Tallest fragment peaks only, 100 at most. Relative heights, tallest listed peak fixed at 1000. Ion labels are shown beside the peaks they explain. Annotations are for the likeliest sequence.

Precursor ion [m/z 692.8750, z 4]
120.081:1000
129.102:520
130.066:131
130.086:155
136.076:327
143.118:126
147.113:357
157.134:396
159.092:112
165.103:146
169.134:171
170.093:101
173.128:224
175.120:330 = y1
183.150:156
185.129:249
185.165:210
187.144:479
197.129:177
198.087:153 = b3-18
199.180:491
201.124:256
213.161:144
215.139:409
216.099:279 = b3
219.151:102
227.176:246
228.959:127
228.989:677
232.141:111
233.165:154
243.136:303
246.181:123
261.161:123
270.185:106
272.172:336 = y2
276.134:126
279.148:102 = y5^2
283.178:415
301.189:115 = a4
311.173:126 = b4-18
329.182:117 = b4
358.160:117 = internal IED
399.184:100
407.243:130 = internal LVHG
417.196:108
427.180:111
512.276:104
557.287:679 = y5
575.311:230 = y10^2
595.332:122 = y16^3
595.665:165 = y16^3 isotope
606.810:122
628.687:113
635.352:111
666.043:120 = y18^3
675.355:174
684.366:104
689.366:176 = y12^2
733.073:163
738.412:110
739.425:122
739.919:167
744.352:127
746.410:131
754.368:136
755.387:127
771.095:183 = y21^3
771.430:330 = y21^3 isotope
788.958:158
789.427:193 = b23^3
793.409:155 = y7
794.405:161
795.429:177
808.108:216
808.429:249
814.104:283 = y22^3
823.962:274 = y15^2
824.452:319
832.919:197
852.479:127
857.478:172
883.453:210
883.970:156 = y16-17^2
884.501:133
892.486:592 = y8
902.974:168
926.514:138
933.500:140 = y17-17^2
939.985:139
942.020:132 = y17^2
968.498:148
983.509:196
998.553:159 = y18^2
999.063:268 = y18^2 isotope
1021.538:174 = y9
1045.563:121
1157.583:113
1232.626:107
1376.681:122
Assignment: GGTIEDSILVHGLVLDKEVVHPGMPR, almost certain
Modified residues: none
Theoretical neutral mass: 2767.4691 Da
Precursor error: +0.7 ppm
Bonds covered: 16 of 25
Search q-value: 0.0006

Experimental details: The sample: organism: Metallosphaera javensis; material: whole cells; treatment: none (host monoculture). The peptides come from proteins digested with trypsin. MS2 spectra: HCD, acquired on Orbitrap Exploris 480.